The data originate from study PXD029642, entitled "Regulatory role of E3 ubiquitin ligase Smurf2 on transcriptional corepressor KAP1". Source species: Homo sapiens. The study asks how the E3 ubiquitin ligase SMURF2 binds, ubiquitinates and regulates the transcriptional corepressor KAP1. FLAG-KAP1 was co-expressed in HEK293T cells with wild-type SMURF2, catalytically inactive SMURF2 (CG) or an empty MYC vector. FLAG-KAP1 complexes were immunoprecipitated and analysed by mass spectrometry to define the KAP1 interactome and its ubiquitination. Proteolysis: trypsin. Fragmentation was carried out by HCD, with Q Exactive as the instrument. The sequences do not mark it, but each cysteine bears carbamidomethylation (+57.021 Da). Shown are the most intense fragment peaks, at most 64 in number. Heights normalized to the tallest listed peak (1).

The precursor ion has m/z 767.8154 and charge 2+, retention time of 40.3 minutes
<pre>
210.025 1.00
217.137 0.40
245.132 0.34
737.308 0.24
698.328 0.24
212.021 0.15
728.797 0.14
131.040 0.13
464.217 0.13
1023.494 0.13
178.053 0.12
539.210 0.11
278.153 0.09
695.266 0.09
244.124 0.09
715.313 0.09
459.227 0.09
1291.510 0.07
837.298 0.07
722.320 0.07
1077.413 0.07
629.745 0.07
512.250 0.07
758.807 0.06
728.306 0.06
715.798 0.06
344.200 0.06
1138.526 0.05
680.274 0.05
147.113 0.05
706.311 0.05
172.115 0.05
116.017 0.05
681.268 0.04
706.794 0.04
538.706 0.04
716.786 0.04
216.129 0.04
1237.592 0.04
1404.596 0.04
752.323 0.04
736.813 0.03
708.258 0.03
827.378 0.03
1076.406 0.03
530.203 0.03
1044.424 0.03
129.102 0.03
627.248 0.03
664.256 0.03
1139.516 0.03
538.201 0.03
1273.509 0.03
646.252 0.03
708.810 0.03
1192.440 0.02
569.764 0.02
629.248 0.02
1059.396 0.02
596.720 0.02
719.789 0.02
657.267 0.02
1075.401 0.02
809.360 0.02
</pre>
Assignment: MIVDPVEPHGEMK, carrying an iron(III) ion in place of three protons (+52.911 Da) at an undetermined site
Certainty: 90%
Alternative assignments: -
Organism: Homo sapiens
Annotated peaks: y_1-H2O+ 129.102; y_1+ 147.113; a_2+ 217.137; b_2+ 245.132; y_2+ 278.153; b_3+ 344.200; y_4+ 464.217; y_9++ 512.250; b_11++ 629.248; y_6+ 698.328; b_6+ 708.258; parent-H2O++ 758.807; y_7-H2O+ 809.360; y_7+ 827.378; b_7+ 837.298; y_9+ 1023.494